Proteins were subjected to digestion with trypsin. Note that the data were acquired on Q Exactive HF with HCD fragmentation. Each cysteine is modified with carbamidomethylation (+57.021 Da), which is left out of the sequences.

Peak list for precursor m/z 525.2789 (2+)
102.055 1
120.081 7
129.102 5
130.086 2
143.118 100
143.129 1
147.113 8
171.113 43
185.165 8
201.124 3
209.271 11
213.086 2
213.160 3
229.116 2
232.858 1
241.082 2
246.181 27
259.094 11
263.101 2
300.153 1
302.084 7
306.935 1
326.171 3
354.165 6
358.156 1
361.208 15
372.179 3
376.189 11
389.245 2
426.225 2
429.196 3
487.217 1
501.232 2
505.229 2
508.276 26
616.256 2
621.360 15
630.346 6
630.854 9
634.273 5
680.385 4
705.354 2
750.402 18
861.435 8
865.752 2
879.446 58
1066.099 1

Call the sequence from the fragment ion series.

Precursor at m/z 525.2789 and 2+, hence neutral mass 1048.543 Da.

y-ion series, C-terminus onward, starting at 19.018 (water plus a proton):
y1 147.113: +128.095 = K
y2 246.181: +99.068 = V
y3 361.208: +115.027 = D
y4 508.276: +147.068 = F
y5 621.360: +113.084 = L/I
y6 750.402: +129.042 = E
y7 879.446: +129.044 = E
Last y -> MH+ (whole peptide): 170.10 = maybe A + V, or G + L/I; order not shown

b ions: N-terminus first, starting mass one proton (1.007):
b2 171.113: +170.106 = maybe A + V, or G + L/I; order not shown
b3 300.153: +129.040 = E
b4 429.196: +129.043 = E

The steps fix (170.106 Da)EELFDVK, where a mass stands for residues that they leave open. L = Leu or Ile.

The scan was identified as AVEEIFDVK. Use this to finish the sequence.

170.106: AV, 170.106 by calculation
Calculated mass 1048.544 Da; observed 1048.543 Da.

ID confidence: 99%
Interpreted peaks: 143.118 a2; 879.446 y7; 171.113 b2; 246.181 y2; 508.276 y4; 750.402 y6; 361.208 y3; 621.360 y5; 259.094 EE internal; 376.189 IFD internal; 861.435 y7-H2O; 147.113 y1; 120.081 Imm-F; 354.165 EEI-H2O internal; 129.102 y1-H2O; 201.124 VE-CO internal; 429.196 b4; 372.179 EEI internal; 241.082 EE-H2O internal; 263.101 FD internal; 229.116 VE internal; 130.086 y1-NH3; 505.229 EIFD internal; 300.153 b3; 102.055 Imm-E